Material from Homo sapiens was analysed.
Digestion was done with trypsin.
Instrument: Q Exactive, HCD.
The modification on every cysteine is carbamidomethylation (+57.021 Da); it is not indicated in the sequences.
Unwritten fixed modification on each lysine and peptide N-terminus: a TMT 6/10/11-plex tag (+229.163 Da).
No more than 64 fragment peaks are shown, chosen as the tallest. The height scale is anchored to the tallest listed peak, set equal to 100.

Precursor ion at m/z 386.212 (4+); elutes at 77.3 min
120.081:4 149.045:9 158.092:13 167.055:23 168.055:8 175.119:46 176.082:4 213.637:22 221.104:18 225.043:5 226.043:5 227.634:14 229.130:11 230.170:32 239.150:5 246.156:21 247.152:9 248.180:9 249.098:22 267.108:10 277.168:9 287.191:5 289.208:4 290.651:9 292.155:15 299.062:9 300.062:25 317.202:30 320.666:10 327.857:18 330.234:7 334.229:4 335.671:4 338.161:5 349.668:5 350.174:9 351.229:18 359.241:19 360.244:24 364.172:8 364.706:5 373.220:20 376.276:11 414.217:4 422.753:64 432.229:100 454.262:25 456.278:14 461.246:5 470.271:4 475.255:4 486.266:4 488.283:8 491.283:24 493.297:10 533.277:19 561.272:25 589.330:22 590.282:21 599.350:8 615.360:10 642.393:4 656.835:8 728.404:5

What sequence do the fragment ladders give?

With a charge of 4+, the precursor at m/z 386.212 amounts to 1540.819 Da as a neutral molecule.

Start at 19.018 (water plus a proton) and follow the y series from the C-terminus:
y1 175.119: +156.101 = R
y2 246.156: +71.037 = A
y3 359.241: +113.085 = L/I
y4 488.283: +129.042 = E
y5 589.330: +101.047 = T
Subtracting the last y ion from MH+: 952.50 = unidentified residues

b ladder (N-terminus first), start = proton (1.007):
b1 317.202: +316.195 = S with the terminal +229.16
b2 432.229: +115.027 = D
b3 561.272: +129.043 = E

Joining the ladders at b 561.272 and y 589.330: 392.23 = unidentified residues

Reading, N- to C-terminus: SDE[392.23]TELAR (unresolved stretches are given as masses). L = Leu or Ile.

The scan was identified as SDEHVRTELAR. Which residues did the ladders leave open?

HVR weighs 392.228, for the gap of 392.23.
Total: 1540.816 Da calculated, 1540.819 Da from the precursor.

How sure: 0.99
Labelled peaks: y1-NH3+ = 158.092, y1+ = 175.119, y2-NH3+ = 229.130, cleaved tag = 230.170, y2+ = 246.156, int EH-H2O = 249.098, int EH = 267.108, a1+ = 289.208, b1+ = 317.202, y8+++ = 327.857, b4++ = 349.668, y3+ = 359.241, y6-NH3++ = 364.706, y6++ = 373.220, b2-H2O+ = 414.217, y7++ = 422.753, b2+ = 432.229, y4-H2O+ = 470.271, int VRTE = 486.266, y4+ = 488.283, y8++ = 491.283, a3+ = 533.277, b3+ = 561.272, y5+ = 589.330, y6-NH3+ = 728.404